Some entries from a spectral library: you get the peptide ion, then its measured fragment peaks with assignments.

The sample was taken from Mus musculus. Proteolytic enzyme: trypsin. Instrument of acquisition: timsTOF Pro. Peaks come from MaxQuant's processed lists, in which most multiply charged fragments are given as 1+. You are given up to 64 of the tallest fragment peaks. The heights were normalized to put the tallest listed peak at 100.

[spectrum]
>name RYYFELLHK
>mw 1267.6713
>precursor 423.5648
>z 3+
| mz | abundance (%) | Ion |
| :-: | :-: | :-: |
| 221.119 | 4.5 |  |
| 233.129 | 7.9 |  |
| 235.104 | 4.5 |  |
| 237.134 | 6.9 |  |
| 240.170 | 5.0 |  |
| 250.081 | 7.5 |  |
| 251.150 | 8.1 |  |
| 267.162 | 8.5 |  |
| 275.204 | 9.9 |  |
| 276.172 | 13.5 |  |
| 284.150 | 8.0 |  |
| 284.171 | 35.6 | y2 |
| 292.178 | 8.8 | a2 |
| 294.179 | 9.8 |  |
| 320.170 | 21.8 | b2 |
| 351.219 | 7.9 |  |
| 359.213 | 7.3 |  |
| 364.231 | 8.9 | internal-LLH |
| 375.237 | 9.5 |  |
| 379.249 | 13.0 |  |
| 397.253 | 19.2 | y3 |
| 404.259 | 10.3 |  |
| 431.255 | 16.7 |  |
| 455.239 | 88.3 | a3 |
| 458.272 | 49.2 |  |
| 459.208 | 15.5 |  |
| 483.234 | 95.6 | b3 |
| 507.302 | 27.7 |  |
| 510.335 | 23.8 | y4 |
| 517.274 | 7.0 |  |
| 522.269 | 51.1 |  |
| 531.313 | 18.7 |  |
| 535.296 | 100.0 |  |
| 553.333 | 7.6 |  |
| 571.272 | 7.1 |  |
| 571.356 | 23.6 |  |
| 585.338 | 73.1 |  |
| 602.306 | 36.9 | a4 |
| 606.367 | 15.7 |  |
| 613.277 | 7.3 | b4-NH3 |
| 621.373 | 41.0 | y5-H2O |
| 630.301 | 53.5 | b4 |
| 632.314 | 5.9 |  |
| 634.362 | 57.2 |  |
| 639.385 | 35.3 | y5 |
| 670.365 | 5.7 |  |
| 680.404 | 5.5 |  |
| 682.367 | 15.7 |  |
| 706.281 | 6.4 |  |
| 719.327 | 11.9 |  |
| 730.426 | 6.0 |  |
| 731.349 | 11.2 | a5 |
| 732.347 | 11.3 |  |
| 733.408 | 30.6 |  |
| 759.340 | 36.3 | b5 |
| 783.415 | 5.3 |  |
| 786.451 | 10.0 | y6 |
| 788.451 | 5.4 |  |
| 819.431 | 5.1 |  |
| 901.504 | 7.1 |  |
| 920.567 | 6.2 |  |
| 942.509 | 6.0 |  |
| 1246.736 | 6.4 |  |
| 2194.197 | 5.7 |  |
Match probability: 99%